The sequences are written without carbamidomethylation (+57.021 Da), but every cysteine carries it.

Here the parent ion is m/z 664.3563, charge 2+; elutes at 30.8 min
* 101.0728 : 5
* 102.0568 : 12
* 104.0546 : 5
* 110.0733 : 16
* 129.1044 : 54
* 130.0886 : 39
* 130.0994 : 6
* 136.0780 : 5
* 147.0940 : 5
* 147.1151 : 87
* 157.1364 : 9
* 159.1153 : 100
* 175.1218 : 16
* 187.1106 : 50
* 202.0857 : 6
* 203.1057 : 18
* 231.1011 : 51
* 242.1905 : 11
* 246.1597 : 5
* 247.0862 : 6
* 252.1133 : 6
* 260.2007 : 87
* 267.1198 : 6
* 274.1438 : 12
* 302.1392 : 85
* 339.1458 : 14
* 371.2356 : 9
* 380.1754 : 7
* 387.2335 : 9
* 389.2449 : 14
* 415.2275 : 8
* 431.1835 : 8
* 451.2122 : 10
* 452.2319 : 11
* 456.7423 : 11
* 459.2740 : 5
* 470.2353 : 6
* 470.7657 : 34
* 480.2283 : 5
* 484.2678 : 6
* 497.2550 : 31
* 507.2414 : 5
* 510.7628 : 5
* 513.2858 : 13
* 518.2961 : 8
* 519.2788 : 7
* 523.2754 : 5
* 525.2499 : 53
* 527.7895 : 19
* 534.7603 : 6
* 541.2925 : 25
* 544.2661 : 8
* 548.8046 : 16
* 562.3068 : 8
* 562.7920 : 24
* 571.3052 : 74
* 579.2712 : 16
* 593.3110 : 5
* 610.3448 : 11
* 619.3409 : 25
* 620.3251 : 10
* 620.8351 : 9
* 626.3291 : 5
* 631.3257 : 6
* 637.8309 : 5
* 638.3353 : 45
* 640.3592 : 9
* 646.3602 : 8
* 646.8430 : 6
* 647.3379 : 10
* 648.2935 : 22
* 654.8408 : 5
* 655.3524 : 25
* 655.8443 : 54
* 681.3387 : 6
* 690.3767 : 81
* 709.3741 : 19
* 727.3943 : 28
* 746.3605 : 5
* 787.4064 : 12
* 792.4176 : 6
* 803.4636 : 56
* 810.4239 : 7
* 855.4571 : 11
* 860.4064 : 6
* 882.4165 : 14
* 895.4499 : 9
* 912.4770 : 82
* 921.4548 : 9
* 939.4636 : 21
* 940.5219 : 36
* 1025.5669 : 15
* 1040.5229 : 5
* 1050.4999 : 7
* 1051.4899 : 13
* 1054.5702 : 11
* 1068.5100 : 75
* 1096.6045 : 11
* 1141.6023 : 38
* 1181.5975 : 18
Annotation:
y1 147.12
y2 260.20
y3 389.24
y5 619.34
y6 690.38
y7 803.46
y8 940.52
y8^2 470.77
y9 1054.57
y9^2 527.79
y10 1141.60
y10^2 571.31
y11^2 620.84
b2 187.11
b3 274.14
b5 525.25
b6 638.34
b7 709.37
b8 810.42
b9 939.46
b9^2 470.24
b10 1068.51
b10^2 534.76
b11 1181.60
y1-18 129.10
y1-17 130.09
y2-18 242.19
y3-18 371.24
y9-17^2 519.28
y10-17^2 562.79
b5-18 507.24
b6-18 620.33
b8-18 792.42
b9-18 921.45
b10-18 1050.50
b10-17 1051.49
a2 159.12
a5 497.26
a10 1040.52
parent-18^2 655.35
parent-17^2 655.84
int(SN) 202.09
int(TE-28) 203.11
int(TE) 231.10
int(NH) 252.11
int(ATE) 302.14
int(SNH) 339.15
int(IATE) 415.23
int(ATEE) 431.18
int(SNHI) 452.23
Imm-E 102.06
Imm-H 110.07
Matches:
  SVSNHIATEEIK: very high
Mods: none
Theoretical neutral mass: 1326.6779 Da
Mass error: +15.1 ppm
Cleavages seen: 11 of 11
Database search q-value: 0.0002
Observed mass: 1326.698 Da
Stretches of unproven order: none

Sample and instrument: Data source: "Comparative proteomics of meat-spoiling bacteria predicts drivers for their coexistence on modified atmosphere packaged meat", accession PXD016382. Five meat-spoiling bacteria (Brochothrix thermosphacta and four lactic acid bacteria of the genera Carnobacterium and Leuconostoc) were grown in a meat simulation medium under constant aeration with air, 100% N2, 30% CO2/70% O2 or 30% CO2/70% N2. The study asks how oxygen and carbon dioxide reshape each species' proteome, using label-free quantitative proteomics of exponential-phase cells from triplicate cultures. Digest: trypsin. Fragmentation was carried out by HCD, with Q Exactive HF-X as the instrument.